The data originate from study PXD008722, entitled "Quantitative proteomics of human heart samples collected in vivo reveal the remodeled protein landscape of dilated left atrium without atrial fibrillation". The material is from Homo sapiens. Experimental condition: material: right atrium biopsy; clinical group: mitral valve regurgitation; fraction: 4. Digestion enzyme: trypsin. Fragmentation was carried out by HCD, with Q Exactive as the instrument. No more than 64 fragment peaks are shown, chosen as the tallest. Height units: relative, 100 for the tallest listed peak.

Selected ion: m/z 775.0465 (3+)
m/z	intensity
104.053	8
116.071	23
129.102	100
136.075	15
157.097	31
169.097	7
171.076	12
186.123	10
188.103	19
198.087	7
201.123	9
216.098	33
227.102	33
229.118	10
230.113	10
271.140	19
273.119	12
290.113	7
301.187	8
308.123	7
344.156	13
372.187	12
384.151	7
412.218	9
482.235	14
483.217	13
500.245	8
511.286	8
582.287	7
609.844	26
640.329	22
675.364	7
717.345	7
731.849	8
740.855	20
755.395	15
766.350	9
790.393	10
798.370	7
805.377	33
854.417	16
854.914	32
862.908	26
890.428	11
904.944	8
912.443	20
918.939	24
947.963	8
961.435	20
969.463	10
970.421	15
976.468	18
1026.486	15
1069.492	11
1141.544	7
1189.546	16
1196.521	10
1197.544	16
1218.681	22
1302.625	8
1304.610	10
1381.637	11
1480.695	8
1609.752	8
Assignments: 116.07 y1 +P, 755.40 y7, 1141.54 y10 +DRD, 1304.61 y11 +Y, 862.91 y15(2+), 912.44 y16(2+) +V, 947.96 y17(2+) +A, 976.47 y18(2+) +G, 157.10 b2 +GV, 271.14 b3 +N, 372.19 b4 +T, 500.25 b6 +GA, 227.10 y2-H2O, 640.33 y6-H2O, 482.24 b6-H2O, 483.22 b6-NH3, 582.29 b7-NH3, 129.10 a2, 230.11 internal TGA, 273.12 internal NTG, 290.11 internal GSY-H2O, 308.12 internal GSY, 344.16 internal NTGA, 412.22 internal PEGK, 511.29 internal PEGKV, 136.08 Y immonium
Candidate sequences: {"GVNTGAVGSYIYDRDPEGKVQ(+0.98)P": 0.85}
Modifications: deamidation on Q21 | Elemental formula: C101H155N27O36 | Theoretical neutral mass: 2322.1128 Da | Precursor error: +2.1 ppm | Bonds covered: 10 of 21 | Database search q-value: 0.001 | Protein: Cysteine-rich protein 2 (CRIP2, P52943) | Position in protein: 187-208 | Order taken from the database: G1-V2, G8-I11, D13-D15, P16-Q21